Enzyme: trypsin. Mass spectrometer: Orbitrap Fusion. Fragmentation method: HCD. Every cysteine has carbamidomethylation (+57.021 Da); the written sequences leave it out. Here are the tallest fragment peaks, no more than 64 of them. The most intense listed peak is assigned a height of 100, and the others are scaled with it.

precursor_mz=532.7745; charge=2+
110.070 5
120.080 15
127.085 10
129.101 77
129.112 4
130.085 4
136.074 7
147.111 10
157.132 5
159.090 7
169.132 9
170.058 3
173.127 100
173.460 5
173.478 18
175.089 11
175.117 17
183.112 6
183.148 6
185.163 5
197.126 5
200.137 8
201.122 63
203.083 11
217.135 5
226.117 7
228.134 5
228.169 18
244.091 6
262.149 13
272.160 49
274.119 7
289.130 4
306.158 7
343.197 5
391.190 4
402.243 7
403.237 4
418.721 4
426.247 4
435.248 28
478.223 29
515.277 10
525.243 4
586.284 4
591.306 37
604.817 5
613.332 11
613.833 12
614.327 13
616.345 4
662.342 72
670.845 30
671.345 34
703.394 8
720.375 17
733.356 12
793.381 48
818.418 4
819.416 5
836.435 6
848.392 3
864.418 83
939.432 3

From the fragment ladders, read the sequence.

With a charge of 2+, the precursor at m/z 532.7745 amounts to 1063.534 Da as a neutral molecule.

Here is the y series, read from the C-terminus and starting from water plus a proton (19.018):
y1 175.117: +156.099 = R
y2 262.149: +87.032 = S
y3 391.190: +129.041 = E
y4 478.223: +87.033 = S
y5 591.306: +113.083 = L/I
y6 662.342: +71.036 = A
y7 793.381: +131.039 = M
y8 864.418: +71.037 = A
From the final y ion to the full peptide (MH+): 200.12 = maybe L/I + S, or T + V; order not shown

The b-ion series, read from the N-terminus, with a start of 1.007 (one proton):
b2 201.122: +200.115 = maybe L/I + S, or T + V; order not shown
b3 272.160: +71.038 = A

Putting the steps together: <gap 200.115>AMALSESR. This is not a full sequence. L stands for leucine or isoleucine, which have the same mass.

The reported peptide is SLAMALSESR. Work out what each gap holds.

SL weighs 200.116, for the gap of 200.115.
Total: 1063.533 Da calculated, 1063.534 Da from the precursor.

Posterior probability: 0.99
Identified fragments: 175.117 = y1+ | 262.149 = y2+ | 391.190 = y3+ | 478.223 = y4+ | 591.306 = y5+ | 662.342 = y6+ | 793.381 = y7+ | 864.418 = y8+ | 201.122 = b2+ | 272.160 = b3+ | 183.112 = b2-H2O+ | 173.127 = a2+ | 175.089 = internal AM-CO | 203.083 = internal AM | 274.119 = internal AMA | 129.112 = immonium R